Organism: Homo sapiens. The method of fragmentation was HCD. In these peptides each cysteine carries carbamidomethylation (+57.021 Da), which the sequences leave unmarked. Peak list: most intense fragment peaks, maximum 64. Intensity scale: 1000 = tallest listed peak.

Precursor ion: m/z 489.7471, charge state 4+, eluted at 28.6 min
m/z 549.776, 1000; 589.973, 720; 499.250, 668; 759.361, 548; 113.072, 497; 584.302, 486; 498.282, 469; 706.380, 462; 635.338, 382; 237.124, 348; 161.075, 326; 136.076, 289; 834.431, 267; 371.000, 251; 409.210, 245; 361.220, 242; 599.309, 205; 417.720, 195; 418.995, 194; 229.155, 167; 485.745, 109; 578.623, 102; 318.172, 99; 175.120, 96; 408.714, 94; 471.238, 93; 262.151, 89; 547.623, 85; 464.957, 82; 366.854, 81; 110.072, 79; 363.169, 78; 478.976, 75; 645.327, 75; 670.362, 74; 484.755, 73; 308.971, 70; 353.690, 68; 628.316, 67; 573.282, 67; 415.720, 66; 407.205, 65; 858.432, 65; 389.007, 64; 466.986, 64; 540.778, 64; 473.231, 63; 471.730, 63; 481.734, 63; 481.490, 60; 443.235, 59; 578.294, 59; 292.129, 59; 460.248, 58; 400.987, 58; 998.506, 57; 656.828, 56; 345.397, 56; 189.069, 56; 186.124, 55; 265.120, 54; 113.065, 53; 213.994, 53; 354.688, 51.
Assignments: 549.776 y9++, 589.973 y15+++, 499.250 y8++, 759.361 b7, 498.282 y4, 706.380 y6, 635.338 y5, 237.124 TY-CO internal, 161.075 a2, 136.076 immonium Y, 834.431 y7, 409.210 y7-NH3++, 361.220 y3, 599.309 y10++, 417.720 y7++, 318.172 y5++, 175.120 y1, 408.714 y7-H2O++, 471.238 b9-H2O++, 262.151 y2, 366.854 y9+++, 110.072 immonium H, 363.169 YQA internal, 353.690 y6++, 858.432 b8, 540.778 y9-H2O++, 473.231 b4, 471.730 b9-NH3++, 443.235 RATN internal, 292.129 YQ internal, 189.069 b2, 265.120 TY internal
Proposed peptides:
* GMQRATNVTYQAHHVSR: 0.99
Modified residues: none | Chemical formula: C81H130N30O25S | Precursor error: +2.5 ppm | Explained intensity: 69% | Cleavages seen: 12 of 16 | Protein: Bifunctional 3'-phosphoadenosine 5'-phosphosulfate synthase 1 (PAPSS1, O43252) | Protein positions: 21-37 | Species: Homo sapiens | Measured neutral mass: 1954.959 Da